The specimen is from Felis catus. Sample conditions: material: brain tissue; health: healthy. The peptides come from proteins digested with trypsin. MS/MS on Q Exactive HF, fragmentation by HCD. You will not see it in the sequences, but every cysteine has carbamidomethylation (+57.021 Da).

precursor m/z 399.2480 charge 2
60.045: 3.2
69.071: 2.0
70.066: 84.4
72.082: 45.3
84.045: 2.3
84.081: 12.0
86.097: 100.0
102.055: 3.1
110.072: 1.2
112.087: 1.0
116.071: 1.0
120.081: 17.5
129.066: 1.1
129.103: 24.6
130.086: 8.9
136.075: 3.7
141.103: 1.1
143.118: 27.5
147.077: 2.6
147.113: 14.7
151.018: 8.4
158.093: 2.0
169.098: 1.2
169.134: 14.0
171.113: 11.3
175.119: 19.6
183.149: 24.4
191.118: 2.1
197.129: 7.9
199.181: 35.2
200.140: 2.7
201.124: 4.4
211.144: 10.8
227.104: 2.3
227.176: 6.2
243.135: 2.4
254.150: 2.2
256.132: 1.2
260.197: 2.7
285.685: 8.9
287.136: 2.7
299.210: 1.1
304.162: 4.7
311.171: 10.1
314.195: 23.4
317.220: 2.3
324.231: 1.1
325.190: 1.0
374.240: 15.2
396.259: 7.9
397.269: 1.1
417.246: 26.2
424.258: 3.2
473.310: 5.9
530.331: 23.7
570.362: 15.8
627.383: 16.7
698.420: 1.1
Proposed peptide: VAPLLER
Posterior probability: 99%
Molecular formula: C36H64N10O10; Calculated monoisotopic mass: 796.4807 Da; Mass error: +1.0 ppm; Share of listed intensity explained: 69%; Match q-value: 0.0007; Protein: Plectin (PYGM, A0ABI7VTX6); Protein positions: 1567-1573; Order not shown by the fragments: none
Peak annotations: imm(P) at 70.066, imm(V) at 72.082, imm(E-H2O) at 84.045, imm(L/I) at 86.097, imm(E) at 102.055, imm(R-NH3) at 112.087, internal AP-CO at 141.103, a(2) at 143.118, y(1)-NH3 at 158.093, internal AP at 169.098, b(2) at 171.113, y(1) at 175.119, internal PL-CO at 183.149, internal LL-CO at 199.181, internal PL at 211.144, internal LL at 227.176, internal LE at 243.135, y(2)-NH3 at 287.136, y(2) at 304.162, y(5)(2+) at 314.195, internal PLL at 324.231, y(3) at 417.246, y(4) at 530.331, y(5) at 627.383, y(6) at 698.420